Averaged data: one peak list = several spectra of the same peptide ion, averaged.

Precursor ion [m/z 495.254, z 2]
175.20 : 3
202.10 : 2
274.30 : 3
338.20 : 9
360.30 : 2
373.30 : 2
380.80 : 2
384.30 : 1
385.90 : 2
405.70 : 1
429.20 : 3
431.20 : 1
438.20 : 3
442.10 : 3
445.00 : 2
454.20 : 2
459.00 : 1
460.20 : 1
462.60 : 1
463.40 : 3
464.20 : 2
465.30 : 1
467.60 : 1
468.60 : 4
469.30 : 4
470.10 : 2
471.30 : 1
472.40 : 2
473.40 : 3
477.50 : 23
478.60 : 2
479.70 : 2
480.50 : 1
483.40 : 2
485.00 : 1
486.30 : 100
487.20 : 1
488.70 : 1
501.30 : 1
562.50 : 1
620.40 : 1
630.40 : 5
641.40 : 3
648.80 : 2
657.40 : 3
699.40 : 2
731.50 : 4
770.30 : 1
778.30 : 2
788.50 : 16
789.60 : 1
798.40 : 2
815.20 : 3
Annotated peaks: y1 +R (175.20), y2 +V (274.30), y3 +V (373.30), y5 +EQ (630.40), y6 +T (731.50), y7 +G (788.50), y8++ +S (438.20), b2 +NS (202.10), b8-NH3 (798.40), parent-H2O++ (486.30), y7 isotope (789.60)
Sequence: NSGTEQVVR, 99%
Modified residues: none; Chemical formula: C39H68N14O16; Theoretical neutral mass: 988.4938 Da; Explained intensity: 57%; Backbone bonds with an ion: 7 of 8; Protein match: U3 small nucleolar ribonucleoprotein protein mpp10 (mpp10, O13910); Organism: Schizosaccharomyces pombe; Order not fixed by the main ion series: E5-Q6

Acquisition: Material from Schizosaccharomyces pombe was analysed. Ion dissociation was performed by CID. Fragments were measured at unit resolution, so match them within 0.5 m/z.